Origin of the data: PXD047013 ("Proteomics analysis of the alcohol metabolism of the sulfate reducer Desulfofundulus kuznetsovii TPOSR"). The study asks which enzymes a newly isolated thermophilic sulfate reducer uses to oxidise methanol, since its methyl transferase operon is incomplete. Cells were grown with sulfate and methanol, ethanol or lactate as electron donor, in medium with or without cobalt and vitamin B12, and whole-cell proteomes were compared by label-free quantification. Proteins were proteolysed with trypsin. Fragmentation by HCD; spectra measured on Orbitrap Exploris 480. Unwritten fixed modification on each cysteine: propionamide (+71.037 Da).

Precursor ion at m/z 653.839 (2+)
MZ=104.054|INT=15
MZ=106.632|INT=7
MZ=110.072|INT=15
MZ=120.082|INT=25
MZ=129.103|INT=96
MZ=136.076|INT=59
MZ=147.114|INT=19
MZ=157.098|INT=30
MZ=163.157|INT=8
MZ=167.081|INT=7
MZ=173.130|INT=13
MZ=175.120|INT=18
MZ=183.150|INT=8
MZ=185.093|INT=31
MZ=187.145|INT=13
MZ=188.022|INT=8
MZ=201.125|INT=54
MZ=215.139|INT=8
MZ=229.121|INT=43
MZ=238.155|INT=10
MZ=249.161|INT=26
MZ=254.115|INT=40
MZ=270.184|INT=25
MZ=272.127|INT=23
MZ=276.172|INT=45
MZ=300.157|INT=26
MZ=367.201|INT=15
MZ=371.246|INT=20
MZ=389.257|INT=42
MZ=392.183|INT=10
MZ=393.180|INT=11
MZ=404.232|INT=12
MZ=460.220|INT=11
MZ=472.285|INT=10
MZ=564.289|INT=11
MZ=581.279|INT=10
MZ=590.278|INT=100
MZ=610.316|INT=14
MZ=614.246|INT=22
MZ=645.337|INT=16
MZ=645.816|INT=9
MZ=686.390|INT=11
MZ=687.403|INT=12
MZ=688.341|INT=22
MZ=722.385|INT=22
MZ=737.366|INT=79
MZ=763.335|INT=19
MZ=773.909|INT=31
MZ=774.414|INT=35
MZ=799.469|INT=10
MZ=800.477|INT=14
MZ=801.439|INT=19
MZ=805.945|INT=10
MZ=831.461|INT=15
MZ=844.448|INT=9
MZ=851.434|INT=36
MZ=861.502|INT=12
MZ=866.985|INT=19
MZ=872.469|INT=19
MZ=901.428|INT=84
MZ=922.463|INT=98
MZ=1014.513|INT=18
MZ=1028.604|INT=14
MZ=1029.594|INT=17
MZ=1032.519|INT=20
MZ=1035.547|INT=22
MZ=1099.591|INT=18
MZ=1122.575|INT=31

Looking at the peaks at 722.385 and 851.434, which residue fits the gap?
The step is 129.049; glutamate (E) has residue mass 129.043 and matches it.

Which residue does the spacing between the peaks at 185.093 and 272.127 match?
With a residue mass of 87.032, serine (S) matches the gap of 87.034.

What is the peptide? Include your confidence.
SPSIAETLDFAR (very strong)

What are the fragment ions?
922.463	y8
254.115	b3-18
851.434	y7
185.093	b2
1122.575	y10
157.098	a2
120.082	Imm-F
272.127	b3
722.385	y6
1035.547	y9
175.120	y1
367.201	b4-18
610.316	y11^2
167.081	b2-18

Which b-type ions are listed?
b2 and b3.